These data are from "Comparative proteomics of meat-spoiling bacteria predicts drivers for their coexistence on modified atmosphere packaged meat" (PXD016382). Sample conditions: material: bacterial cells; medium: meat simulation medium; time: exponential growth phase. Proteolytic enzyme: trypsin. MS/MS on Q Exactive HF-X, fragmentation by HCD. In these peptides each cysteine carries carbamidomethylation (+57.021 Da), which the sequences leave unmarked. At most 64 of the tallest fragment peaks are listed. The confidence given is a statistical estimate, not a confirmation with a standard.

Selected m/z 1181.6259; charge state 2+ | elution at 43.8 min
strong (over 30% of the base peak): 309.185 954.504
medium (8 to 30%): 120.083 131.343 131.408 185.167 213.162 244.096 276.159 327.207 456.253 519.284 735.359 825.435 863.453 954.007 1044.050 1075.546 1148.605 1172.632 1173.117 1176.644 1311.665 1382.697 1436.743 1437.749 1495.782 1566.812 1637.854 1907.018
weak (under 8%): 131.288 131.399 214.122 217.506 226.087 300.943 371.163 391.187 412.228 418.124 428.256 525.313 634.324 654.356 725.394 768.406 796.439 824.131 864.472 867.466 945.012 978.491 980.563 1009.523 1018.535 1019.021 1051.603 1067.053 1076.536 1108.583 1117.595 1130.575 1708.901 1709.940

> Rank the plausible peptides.
IVNEPTAAALAYGLDKTDKDEK, secure

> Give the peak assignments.
185.167 is a(2), 213.162 is b(2), 214.122 is AAA internal, 276.159 is y(2), 327.207 is b(3), 391.187 is y(3), 428.256 is a(4), 456.253 is b(4), 519.284 is y(4), 525.313 is PTAAAL internal, 654.356 is b(6), 725.394 is b(7), 735.359 is y(6), 796.439 is b(8), 863.453 is y(7), 867.466 is b(9), 945.012 is y(18)-H2O++, 954.007 is y(18)++, 954.504 is y(18)++ M+1, 978.491 is y(8), 980.563 is b(10), 1009.523 is y(19)-H2O++, 1018.535 is y(19)++, 1044.050 is b(20)++, 1051.603 is b(11), 1075.546 is y(20)++, 1108.583 is b(21)++, 1130.575 is y(10)-H2O, 1148.605 is y(10), 1172.632 is precursor-H2O++, 1173.117 is precursor-NH3++, 1311.665 is y(11), 1382.697 is y(12), 1495.782 is y(13), 1566.812 is y(14), 1637.854 is y(15), 1708.901 is y(16), 1907.018 is y(18)